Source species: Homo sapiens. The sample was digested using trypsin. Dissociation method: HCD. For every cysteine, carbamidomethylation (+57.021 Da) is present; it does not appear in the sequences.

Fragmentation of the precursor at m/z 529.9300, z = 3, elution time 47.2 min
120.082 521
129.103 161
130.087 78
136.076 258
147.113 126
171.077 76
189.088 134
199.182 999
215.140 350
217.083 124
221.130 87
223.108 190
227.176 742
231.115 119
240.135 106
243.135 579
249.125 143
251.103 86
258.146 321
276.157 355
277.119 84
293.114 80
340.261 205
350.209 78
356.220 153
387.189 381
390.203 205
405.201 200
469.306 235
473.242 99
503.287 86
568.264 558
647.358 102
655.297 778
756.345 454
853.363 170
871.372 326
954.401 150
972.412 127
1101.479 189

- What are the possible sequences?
  LLLEFTDTSYEEK (fairly confident, 90%)

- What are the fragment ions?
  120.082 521 imm(F)
129.103 161 y1-H2O
130.087 78 y1-NH3
136.076 258 imm(Y)
147.113 126 y1
171.077 76 internal TS-H2O
189.088 134 internal TS
199.182 999 a2
215.140 350 internal LE-CO
217.083 124 internal TD
221.130 87 internal FT-CO
223.108 190 internal SY-CO
227.176 742 b2
231.115 119 internal FT-H2O
240.135 106 none
243.135 579 internal LE
249.125 143 internal FT
251.103 86 internal SY
258.146 321 y2-H2O
276.157 355 y2
277.119 84 internal EF
293.114 80 internal YE
340.261 205 b3
350.209 78 none
356.220 153 internal LLE
387.189 381 y3-H2O
390.203 205 internal LEF
405.201 200 y3
469.306 235 b4
473.242 99 none
503.287 86 internal LLEF
568.264 558 y4
647.358 102 none
655.297 778 y5
756.345 454 y6
853.363 170 y7-H2O
871.372 326 y7
954.401 150 y8-H2O
972.412 127 y8
1101.479 189 y9-H2O

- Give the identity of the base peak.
  That peak, m/z 199.182, is a2: the first 2 residues (LL), charge 1+, minus CO.

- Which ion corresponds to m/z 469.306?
  The peak at m/z 469.306 is b4: the first 4 residues (LLLE), charge 1+.